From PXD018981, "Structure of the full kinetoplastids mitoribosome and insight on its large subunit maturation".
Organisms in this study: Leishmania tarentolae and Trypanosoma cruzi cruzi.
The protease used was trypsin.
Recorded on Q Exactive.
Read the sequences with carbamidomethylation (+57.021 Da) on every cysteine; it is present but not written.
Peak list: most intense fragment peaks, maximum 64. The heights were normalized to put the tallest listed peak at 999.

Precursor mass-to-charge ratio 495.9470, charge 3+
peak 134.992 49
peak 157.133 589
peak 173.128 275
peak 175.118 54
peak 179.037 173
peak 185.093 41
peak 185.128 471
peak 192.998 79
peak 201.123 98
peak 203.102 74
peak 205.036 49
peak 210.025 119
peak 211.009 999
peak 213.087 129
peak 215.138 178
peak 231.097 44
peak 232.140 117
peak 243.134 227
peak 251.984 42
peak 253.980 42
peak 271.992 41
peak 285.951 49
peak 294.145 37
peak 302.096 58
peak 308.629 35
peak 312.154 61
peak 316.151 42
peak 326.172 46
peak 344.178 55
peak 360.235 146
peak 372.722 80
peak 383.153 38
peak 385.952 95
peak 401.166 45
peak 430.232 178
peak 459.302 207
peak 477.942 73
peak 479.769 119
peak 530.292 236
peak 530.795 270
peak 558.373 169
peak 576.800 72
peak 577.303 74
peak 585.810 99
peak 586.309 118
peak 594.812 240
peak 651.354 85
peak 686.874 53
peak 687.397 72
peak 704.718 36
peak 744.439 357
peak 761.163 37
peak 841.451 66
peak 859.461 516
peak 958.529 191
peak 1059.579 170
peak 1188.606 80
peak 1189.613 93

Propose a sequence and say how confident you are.
IAIETVDGEVVKGR (0.99)

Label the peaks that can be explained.
a2 = 157.133, int. TV-CO = 173.128, y1 = 175.118, b2 = 185.128, int. TV = 201.123, int. ET-CO = 203.102, int. ET-H2O = 213.087, int. IE-CO = 215.138, int. ET = 231.097, y2 = 232.140, int. IE = 243.134, int. DGE = 302.096, int. TVD = 316.151, int. IET-H2O = 326.172, int. IET = 344.178, y3 = 360.235, y7^2 = 372.722, int. VDGE = 401.166, y8^2 = 430.232, y4 = 459.302, y9^2 = 479.769, y10^2 = 530.292, y10^2 M+1 = 530.795, y5 = 558.373, y11-H2O^2 = 585.810, y11-H2O^2 M+1 = 586.309, y11^2 = 594.812, y12^2 = 651.354, y13^2 = 686.874, y7 = 744.439, y8-H2O = 841.451, y8 = 859.461, y9 = 958.529, y10 = 1059.579, y11 = 1188.606, y11 M+1 = 1189.613

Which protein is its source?
Uncharacterized protein (C3747_87g53, A0A2V2WLL9, Trypanosoma cruzi), residues 37 to 50 (not unique: other genes encoding it, 1).

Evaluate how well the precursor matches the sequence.
The calculated m/z equals 495.9472; accordingly, the error equals -0.5 ppm.

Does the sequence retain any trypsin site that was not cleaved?
The chain stayed uncut after K12, which makes 1.

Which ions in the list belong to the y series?
y1, y2, y3, y4, y5, y7, y8, y9, y10, y11, y12 and y13.